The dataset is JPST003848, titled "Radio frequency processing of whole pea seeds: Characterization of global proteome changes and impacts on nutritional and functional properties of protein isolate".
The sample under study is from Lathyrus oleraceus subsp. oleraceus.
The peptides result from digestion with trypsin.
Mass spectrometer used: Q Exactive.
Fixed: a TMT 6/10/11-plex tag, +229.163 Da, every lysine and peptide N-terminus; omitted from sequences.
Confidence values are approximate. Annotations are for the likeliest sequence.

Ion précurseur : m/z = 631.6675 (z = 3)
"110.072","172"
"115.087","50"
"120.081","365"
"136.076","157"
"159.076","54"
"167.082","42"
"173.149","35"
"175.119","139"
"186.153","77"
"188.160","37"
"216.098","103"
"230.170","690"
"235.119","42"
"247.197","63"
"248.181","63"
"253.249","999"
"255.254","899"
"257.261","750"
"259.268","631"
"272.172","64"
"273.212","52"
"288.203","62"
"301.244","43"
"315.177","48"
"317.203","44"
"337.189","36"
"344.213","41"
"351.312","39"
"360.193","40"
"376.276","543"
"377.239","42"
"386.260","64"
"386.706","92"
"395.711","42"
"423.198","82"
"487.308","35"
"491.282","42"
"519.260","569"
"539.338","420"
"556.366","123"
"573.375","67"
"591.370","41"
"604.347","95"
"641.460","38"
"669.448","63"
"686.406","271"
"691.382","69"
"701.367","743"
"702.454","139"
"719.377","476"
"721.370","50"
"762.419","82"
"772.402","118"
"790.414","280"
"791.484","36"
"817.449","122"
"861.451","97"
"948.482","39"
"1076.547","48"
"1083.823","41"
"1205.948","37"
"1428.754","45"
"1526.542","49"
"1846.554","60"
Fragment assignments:
| m/z | ion |
|---|---|
| 120.081 | imm. F |
| 136.076 | imm. Y |
| 230.170 | tag ion |
| 317.203 | b1 |
| 376.276 | y1 |
| 519.260 | b3 |
| 539.338 | y2 |
| 686.406 | y3 |
| 691.382 | a5 |
| 701.367 | b5-H2O |
| 719.377 | b5 |
| 762.419 | a6 |
| 772.402 | b6-H2O |
| 790.414 | b6 |
| 817.449 | y4 |
| 861.451 | b7 |
| 948.482 | b8 |
| 1076.547 | b9 |
Shortlist:
1) SSDLSAASQMFYK [very high]
Modified residues: only the fixed ones
Theoretical neutral mass: 1891.9755 Da
Error: +2.7 ppm
Matched intensity: 47%
Backbone bonds with an ion: 10 of 12
Protein match: VAMP-like protein ykt61 (KIW84_041869, A0A9D5AM03)
Species: Pisum sativum
Neutral mass: 1891.981 Da